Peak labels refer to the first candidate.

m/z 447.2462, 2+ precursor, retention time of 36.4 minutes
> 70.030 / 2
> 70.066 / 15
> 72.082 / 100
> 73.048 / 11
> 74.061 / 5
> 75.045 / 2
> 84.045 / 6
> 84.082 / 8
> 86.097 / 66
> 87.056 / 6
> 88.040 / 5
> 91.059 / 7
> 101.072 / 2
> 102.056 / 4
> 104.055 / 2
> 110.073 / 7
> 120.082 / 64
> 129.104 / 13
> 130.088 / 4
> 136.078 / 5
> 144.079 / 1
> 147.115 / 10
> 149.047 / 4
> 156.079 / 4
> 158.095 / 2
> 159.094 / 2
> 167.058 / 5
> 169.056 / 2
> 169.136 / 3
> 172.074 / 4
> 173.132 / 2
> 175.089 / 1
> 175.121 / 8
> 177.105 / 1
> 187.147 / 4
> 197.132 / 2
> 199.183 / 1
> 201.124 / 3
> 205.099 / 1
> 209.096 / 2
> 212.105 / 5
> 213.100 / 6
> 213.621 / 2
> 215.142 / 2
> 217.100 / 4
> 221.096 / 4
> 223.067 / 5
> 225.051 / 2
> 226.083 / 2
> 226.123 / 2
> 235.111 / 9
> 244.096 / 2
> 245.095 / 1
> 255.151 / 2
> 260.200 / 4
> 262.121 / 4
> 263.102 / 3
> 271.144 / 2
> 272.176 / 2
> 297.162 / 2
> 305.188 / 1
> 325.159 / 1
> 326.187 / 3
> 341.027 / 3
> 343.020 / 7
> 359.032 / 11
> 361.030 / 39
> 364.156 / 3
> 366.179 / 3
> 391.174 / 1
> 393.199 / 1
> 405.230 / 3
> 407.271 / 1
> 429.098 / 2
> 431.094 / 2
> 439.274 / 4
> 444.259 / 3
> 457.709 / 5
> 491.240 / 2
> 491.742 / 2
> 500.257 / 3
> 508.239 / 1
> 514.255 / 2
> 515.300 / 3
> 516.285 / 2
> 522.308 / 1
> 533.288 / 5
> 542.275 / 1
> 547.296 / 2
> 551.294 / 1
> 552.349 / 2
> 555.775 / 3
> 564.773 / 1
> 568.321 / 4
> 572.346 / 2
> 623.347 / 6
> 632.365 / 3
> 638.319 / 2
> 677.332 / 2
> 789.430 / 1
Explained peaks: none made
Proposed sequence: no confident match
Precursor neutral mass: 892.478 Da

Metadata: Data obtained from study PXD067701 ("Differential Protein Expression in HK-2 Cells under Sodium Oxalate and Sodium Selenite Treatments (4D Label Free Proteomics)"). The sample material stems from Homo sapiens. The protein sample was treated with trypsin for digestion. Instrument and fragmentation method: Q Exactive, HCD.